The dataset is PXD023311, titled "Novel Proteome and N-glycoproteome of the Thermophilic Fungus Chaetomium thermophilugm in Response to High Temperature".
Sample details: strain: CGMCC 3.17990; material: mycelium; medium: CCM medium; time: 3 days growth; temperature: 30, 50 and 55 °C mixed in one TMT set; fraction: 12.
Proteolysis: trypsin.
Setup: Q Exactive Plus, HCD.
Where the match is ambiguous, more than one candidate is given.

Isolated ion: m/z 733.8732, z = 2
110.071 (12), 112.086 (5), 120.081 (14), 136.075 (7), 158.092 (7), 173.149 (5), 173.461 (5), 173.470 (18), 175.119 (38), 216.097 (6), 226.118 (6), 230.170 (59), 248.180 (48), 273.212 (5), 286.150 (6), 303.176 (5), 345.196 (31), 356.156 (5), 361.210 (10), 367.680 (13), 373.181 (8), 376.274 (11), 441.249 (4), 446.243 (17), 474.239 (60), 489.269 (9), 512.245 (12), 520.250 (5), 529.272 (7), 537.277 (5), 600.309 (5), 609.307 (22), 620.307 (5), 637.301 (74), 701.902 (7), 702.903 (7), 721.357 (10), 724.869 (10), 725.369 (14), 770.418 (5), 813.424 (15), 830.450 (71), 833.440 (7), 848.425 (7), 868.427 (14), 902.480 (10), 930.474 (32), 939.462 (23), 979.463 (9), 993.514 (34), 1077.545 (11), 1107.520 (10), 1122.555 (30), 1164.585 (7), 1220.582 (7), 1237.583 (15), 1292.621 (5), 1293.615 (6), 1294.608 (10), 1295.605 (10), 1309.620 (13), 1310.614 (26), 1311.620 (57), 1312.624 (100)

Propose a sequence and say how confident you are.
- (tmt)-DEYPPVFSQR, near certain

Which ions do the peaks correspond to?
112.09: immonium R-NH3 | 120.08: immonium F | 136.08: immonium Y | 158.09: y1-NH3 | 175.12: y1 | 216.10: internal SQ | 230.17: cleaved tag | 286.15: y2-NH3 | 303.18: y2 | 345.20: b1 | 373.18: y3-NH3 | 441.25: internal PPVF | 446.24: a2 | 474.24: b2 | 520.25: y4-NH3 | 537.28: y4 | 609.31: a3 | 637.30: b3 | 724.87: p-H2O^2 | 725.37: p-NH3^2 | 813.42: y7-NH3 | 830.45: y7 | 902.48: a6 | 930.47: b6 | 993.51: y8 | 1077.55: b7 | 1122.56: y9 | 1164.59: b8

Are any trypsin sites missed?
Zero.

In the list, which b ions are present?
b1, b2, b3, b6, b7 and b8.

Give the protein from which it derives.
Altered inheritance of mitochondria protein 11 (AIM11, G0S1B0, Chaetomium thermophilum), residues 62 to 71.